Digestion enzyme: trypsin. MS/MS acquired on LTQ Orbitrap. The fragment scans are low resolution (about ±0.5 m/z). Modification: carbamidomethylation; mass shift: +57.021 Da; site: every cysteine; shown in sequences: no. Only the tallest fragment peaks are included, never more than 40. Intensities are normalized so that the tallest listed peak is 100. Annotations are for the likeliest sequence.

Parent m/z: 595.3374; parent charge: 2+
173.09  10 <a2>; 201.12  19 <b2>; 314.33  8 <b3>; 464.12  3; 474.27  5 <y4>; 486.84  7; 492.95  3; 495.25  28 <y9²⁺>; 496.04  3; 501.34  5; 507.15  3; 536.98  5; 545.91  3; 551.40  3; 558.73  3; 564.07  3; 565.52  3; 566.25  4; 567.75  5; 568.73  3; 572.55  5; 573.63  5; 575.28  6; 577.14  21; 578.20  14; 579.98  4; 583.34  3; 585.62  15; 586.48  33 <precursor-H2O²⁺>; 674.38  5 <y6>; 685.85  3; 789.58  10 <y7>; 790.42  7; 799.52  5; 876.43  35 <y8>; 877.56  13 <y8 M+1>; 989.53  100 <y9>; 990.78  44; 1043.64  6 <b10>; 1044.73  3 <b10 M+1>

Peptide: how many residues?
Number of residues: 11.

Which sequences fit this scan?
TVLSDAETLLK - almost certain, 99%